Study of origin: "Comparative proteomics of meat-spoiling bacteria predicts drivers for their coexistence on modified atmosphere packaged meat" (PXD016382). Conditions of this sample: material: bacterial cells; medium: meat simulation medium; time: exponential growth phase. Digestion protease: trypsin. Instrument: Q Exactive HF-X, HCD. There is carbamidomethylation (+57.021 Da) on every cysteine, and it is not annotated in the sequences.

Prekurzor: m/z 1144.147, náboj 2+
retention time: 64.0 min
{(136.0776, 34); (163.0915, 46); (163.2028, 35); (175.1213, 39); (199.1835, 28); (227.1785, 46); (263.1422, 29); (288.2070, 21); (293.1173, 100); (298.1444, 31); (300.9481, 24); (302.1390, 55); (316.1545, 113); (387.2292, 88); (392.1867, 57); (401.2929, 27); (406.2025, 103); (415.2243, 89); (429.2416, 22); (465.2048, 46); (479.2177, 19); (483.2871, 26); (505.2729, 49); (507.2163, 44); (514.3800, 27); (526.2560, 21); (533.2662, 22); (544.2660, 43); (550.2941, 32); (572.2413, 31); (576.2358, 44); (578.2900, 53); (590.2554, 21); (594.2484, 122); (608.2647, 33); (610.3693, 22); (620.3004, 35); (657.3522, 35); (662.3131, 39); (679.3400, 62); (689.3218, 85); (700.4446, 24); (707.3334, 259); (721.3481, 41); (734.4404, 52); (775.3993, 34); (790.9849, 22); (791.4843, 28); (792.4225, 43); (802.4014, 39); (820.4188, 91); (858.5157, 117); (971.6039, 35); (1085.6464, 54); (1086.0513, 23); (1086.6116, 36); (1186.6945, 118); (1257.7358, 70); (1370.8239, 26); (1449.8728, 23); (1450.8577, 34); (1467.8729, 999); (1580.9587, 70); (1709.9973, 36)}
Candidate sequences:
  LSDVYEIPLATNIGTGEILLR (99%)
Chemical formula: C103H171N25O33; Monoisotopic mass: 2286.2471 Da; Explained intensity: 81%; Backbone bonds with an ion: 16 of 20; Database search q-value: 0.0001; Protein: Methylglyoxal synthase (mgsA, A0A4R9CJ63); Residues: 97-117; Observed mass: 2286.279 Da; Residues the ladder does not order: L1-D3, G14-T15, G16-E17
Interpreted peaks:
{(136.0776, 34) Y immonium; (163.0915, 46) ?; (163.2028, 35) ?; (175.1213, 39) y1; (199.1835, 28) int(IL-CO); (227.1785, 46) int(IL); (263.1422, 29) int(VY); (288.2070, 21) y2; (293.1173, 100) int(YE); (298.1444, 31) b3-H2O; (300.9481, 24) ?; (302.1390, 55) int(SDV); (316.1545, 113) b3; (387.2292, 88) a4; (392.1867, 57) int(VYE); (401.2929, 27) y3; (406.2025, 103) int(YEI); (415.2243, 89) b4; (429.2416, 22) ?; (465.2048, 46) int(SDVY); (479.2177, 19) ?; (483.2871, 26) ?; (505.2729, 49) int(VYEI); (507.2163, 44) int(DVYE); (514.3800, 27) y4; (526.2560, 21) ?; (533.2662, 22) ?; (544.2660, 43) ?; (550.2941, 32) a5; (572.2413, 31) ?; (576.2358, 44) ?; (578.2900, 53) b5; (590.2554, 21) ?; (594.2484, 122) ?; (608.2647, 33) ?; (610.3693, 22) ?; (620.3004, 35) ?; (657.3522, 35) ?; (662.3131, 39) ?; (679.3400, 62) a6; (689.3218, 85) b6-H2O; (700.4446, 24) y6; (707.3334, 259) b6; (721.3481, 41) ?; (734.4404, 52) y14^2; (775.3993, 34) ?; (790.9849, 22) y15^2; (791.4843, 28) y15^2+i; (792.4225, 43) a7; (802.4014, 39) b7-H2O; (820.4188, 91) b7; (858.5157, 117) y8; (971.6039, 35) y9; (1085.6464, 54) y10; (1086.0513, 23) ?; (1086.6116, 36) ?; (1186.6945, 118) y11; (1257.7358, 70) y12; (1370.8239, 26) y13; (1449.8728, 23) y14-H2O; (1450.8577, 34) y14-NH3; (1467.8729, 999) y14; (1580.9587, 70) y15; (1709.9973, 36) y16}